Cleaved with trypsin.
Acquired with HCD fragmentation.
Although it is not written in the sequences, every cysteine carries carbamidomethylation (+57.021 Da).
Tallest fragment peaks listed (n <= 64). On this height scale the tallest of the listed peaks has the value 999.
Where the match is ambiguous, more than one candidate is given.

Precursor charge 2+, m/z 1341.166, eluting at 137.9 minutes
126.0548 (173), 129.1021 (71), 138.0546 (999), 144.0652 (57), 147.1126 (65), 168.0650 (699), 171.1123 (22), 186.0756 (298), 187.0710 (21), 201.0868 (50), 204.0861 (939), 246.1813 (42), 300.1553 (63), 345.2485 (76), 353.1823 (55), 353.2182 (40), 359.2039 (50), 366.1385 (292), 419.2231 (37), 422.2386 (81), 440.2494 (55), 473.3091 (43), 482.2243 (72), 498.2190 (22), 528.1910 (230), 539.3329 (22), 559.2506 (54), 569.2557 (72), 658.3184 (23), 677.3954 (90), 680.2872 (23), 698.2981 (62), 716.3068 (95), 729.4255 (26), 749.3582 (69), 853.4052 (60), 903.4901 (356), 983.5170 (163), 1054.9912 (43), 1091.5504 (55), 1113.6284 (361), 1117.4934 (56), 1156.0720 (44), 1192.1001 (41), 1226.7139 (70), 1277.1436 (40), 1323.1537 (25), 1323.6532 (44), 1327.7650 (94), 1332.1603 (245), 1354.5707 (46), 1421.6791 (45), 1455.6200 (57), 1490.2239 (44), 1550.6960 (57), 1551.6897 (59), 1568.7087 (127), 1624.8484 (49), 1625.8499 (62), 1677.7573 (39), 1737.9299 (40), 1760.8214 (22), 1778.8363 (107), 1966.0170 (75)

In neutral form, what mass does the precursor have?
Applying (m/z − 1.00728) × 2 yields 2680.317 Da.

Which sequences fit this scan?
EGLAESEPMICHTLPLPEGFQVVK [0.99]

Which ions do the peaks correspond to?
129.1021,y1-H2O
147.1126,y1
187.0710,b2
246.1813,y2
300.1553,b3
345.2485,y3
353.1823,b4-H2O
473.3091,y4
482.2243,b5-H2O
559.2506,int PEGFQ
569.2557,b6-H2O
658.3184,int PEGFQV
677.3954,y6
698.2981,b7-H2O
716.3068,b7
903.4901,y8
983.5170,y17²⁺
1091.5504,y19²⁺
1113.6284,y10
1156.0720,y20²⁺
1226.7139,y11
1327.7650,y12
1332.1603,prec-H2O²⁺
1354.5707,b12
1455.6200,b13
1550.6960,b14-H2O
1551.6897,b14-H2O M+1
1568.7087,b14
1624.8484,y14
1625.8499,y14 M+1
1737.9299,y15
1760.8214,b16-H2O
1778.8363,b16
1966.0170,y17

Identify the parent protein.
Transcriptional repressor CTCF (CTCF, P49711), residues 145 to 168.

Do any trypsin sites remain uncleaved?
Missed cleavages: none.